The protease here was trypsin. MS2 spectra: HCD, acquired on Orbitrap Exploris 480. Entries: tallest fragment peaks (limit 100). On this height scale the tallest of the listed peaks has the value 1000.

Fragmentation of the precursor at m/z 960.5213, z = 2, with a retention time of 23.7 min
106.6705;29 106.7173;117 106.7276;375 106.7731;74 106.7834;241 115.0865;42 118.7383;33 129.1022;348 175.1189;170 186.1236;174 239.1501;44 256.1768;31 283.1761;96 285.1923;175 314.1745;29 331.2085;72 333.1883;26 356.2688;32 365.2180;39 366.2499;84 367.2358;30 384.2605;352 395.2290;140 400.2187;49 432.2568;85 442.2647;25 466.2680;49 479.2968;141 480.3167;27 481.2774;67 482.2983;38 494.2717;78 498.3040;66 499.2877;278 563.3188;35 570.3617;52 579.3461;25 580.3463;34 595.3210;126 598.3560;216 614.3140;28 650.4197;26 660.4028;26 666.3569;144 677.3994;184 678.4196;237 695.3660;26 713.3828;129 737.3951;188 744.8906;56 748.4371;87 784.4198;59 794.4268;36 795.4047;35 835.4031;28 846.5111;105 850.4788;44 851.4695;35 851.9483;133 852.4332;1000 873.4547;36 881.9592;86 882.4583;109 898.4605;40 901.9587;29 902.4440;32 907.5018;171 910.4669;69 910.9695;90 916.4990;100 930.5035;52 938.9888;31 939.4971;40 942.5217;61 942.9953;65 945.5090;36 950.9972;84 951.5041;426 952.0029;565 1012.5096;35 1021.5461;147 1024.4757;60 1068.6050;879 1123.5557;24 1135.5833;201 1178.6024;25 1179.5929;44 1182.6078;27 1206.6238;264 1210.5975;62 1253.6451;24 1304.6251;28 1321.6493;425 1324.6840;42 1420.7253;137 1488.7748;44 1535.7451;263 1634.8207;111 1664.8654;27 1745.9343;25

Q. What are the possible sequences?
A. VRLEVISVGDGPHEVSAR (prob. 99%)

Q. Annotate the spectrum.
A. 852.43 y8 | 1068.61 b10 | 952.00 precursor-17^2 | 951.50 precursor-18^2 | 175.12 y1 | 910.97 y17^2 | 432.26 y4 | 481.28 b4-17 | 498.30 b4 | 1210.60 y12 | 1024.48 y10 | 744.89 b14^2 | 239.15 b2-17 | 1488.77 b14 | 794.43 b15^2 | 873.45 b17^2 | 563.32 b11^2 | 795.40 y7 | 580.35 b5-17 | 256.18 b2 | 835.40 y8-17 | 1664.87 y16 | 333.19 y3 | 1745.93 b17 | 1123.56 y11
Probable co-eluting peptide: VGKVDVDANNGLAATYGVR [z=2] - 285.19 b3 | 331.21 y3 | 384.26 b4 | 494.27 y4 | 499.29 b5 | 595.32 y5 | 598.36 b6 | 666.36 y6 | 713.38 b7 | 737.40 y7 | 784.42 b8 | 850.48 y8 | 898.46 b9 | 907.50 y9 | 1012.51 b10 | 1021.55 y10 | 1135.58 y11 | 1182.61 b12 | 1206.62 y12 | 1253.65 b13 | 1321.65 y13 | 1324.68 b14 | 1420.73 y14 | 1535.75 y15 | 1634.82 y16